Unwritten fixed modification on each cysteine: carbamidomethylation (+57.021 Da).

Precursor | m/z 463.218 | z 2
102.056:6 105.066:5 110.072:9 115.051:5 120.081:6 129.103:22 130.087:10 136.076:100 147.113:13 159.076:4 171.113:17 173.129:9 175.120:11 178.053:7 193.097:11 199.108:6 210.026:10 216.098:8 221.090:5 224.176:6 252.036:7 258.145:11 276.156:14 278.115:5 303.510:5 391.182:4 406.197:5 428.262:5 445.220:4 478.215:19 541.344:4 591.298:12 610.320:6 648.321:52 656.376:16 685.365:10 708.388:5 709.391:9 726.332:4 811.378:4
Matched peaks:
136.076  Y immonium
648.321  y6
129.103  y1-H2O
478.215  y4
171.113  internal-GL
276.156  y2
147.113  y1
591.298  y5
258.145  y2-H2O
130.087  y1-NH3
102.056  E immonium
115.051  b2
278.115  b3
406.197  y7++
811.378  y7
391.182  y3
Peptide call: GGYGLSDEK (0.99)
Molecular formula: C39H60N10O16; Monoisotopic mass: 924.4189 Da; Matched intensity: 63%; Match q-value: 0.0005; Protein match: Aconitate hydratase (acnA, A0ABT6TQS6)

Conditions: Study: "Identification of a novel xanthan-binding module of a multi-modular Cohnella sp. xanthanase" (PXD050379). Taxon: Cohnella sp. The sample: strain: 56 VKM B-36720; genome: JAZDQE000000000; material: culture supernatant (secretome); extract: in-gel tryptic digest. Protease used: trypsin. The instrument in this experiment was Q Exactive HF; ions were fragmented by HCD.